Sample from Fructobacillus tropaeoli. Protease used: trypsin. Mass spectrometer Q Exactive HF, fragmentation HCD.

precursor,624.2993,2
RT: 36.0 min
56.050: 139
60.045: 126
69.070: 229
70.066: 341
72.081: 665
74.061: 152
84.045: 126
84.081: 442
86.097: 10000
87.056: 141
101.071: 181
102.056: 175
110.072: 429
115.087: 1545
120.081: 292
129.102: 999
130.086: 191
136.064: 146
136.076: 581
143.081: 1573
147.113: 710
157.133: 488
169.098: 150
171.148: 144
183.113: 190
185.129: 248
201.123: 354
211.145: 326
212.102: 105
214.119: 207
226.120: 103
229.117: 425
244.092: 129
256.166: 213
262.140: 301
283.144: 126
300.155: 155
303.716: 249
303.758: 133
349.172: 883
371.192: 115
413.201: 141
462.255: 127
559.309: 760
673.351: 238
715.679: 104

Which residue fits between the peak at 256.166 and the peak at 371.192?
For a gap of 115.026, the match is aspartate (D), with residue mass 115.027.

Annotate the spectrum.
| m/z | ion |
|---|---|
| 60.045 | immonium S |
| 70.066 | immonium P |
| 84.081 | immonium K-NH3 |
| 86.097 | immonium L/I |
| 87.056 | immonium N |
| 115.087 | a2 |
| 129.102 | y1-H2O |
| 130.086 | y1-NH3 |
| 143.081 | b2 |
| 147.113 | y1 |
| 157.133 | int(AI-CO) |
| 183.113 | int(LS-H2O) |
| 185.129 | int(AI) |
| 201.123 | int(LS) |
| 211.145 | int(PL) |
| 212.102 | int(NP) |
| 229.117 | int(ID) |
| 256.166 | b3 |
| 262.140 | y2 |
| 300.155 | int(AID) |
| 349.172 | y3 |
| 371.192 | b4 |
| 413.201 | int(PLSD) |
| 462.255 | y4 |
| 559.309 | y5 |
| 673.351 | y6 |

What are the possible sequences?
AAIDGM(ox)NPLSDK (99%)

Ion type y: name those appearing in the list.
y1, y2, y3, y4, y5 and y6.